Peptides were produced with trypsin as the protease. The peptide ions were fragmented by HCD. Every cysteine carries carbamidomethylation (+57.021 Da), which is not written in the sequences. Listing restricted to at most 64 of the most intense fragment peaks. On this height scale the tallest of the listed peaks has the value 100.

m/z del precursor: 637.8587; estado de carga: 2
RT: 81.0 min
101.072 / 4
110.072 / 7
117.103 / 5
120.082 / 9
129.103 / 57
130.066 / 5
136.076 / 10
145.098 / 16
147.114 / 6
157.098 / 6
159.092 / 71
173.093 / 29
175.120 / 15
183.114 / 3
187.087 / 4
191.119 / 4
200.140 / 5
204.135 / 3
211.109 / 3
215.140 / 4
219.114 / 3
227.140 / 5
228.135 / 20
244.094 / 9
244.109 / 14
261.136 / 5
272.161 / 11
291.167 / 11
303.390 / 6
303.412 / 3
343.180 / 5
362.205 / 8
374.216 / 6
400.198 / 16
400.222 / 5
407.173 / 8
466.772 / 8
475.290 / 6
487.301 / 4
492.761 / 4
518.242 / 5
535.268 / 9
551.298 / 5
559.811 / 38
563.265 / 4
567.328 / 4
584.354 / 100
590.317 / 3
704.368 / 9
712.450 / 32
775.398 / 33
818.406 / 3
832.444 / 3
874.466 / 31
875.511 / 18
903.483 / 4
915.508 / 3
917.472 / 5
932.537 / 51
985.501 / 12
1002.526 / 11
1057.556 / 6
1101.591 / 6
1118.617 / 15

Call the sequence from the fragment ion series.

The 2+ precursor at m/z 637.8587 corresponds to a neutral mass of 1273.703 Da.

The y series goes from the C-terminus, and its starting value is water plus a proton (19.018):
y1 175.120: +156.102 = R
y3 374.216: +199.096 = a gap (could be A + Q, in either order)
y4 487.301: +113.085 = L/I
y5 584.354: +97.053 = P
y6 712.450: +128.096 = K
y7 875.511: +163.061 = Y
y8 932.537: +57.026 = G
y9 1118.617: +186.080 = W
Last y ion to whole peptide (MH+): 156.09 = a gap (could be R, or G + V, in either order)

Stepping through the b ions from the N-terminus, beginning from a proton (1.007):
b? 157.098: +156.091 = a gap (could be R, or G + V, in either order)
b? 343.180: +186.082 = W
b? 400.198: +57.018 = G
b? 563.265: +163.067 = Y

Together the steps give {156.091}WGYKPL{199.096}R, with each open stretch written as its mass. I and L are not distinguished.

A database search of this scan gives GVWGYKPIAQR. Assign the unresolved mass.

Gap 156.091 -> GV (156.090)
Gap 199.096 -> AQ (199.096)
Whole peptide: calculated 1273.693 Da, measured 1273.703.

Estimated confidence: 0.99
Fragment ions:
  584.354 y5
  159.092 immonium W
  129.103 a2
  932.537 y8
  559.811 y9++
  712.450 y6
  875.511 y7
  400.198 b4
  1118.617 y9
  175.120 y1
  244.109 WG internal
  136.076 immonium Y
  535.268 a5
  407.173 WGY internal
  466.772 y8++
  1101.591 y9-NH3
  374.216 y3
  157.098 b2
  343.180 b3
  551.298 y9-NH3++
  563.265 b5
  101.072 immonium Q
  567.328 y5-NH3
  487.301 y4
  915.508 y8-NH3
Likely co-fragmented peptide: TAVQVANDLASGK (2+, m/z 637.34): y1 147.114, b2 173.093, y2 204.135, b3 272.161, y3 291.167, y4 362.205, b4 400.222, y5 475.290, y6 590.317, y8 775.398, y9 874.466, y10 1002.526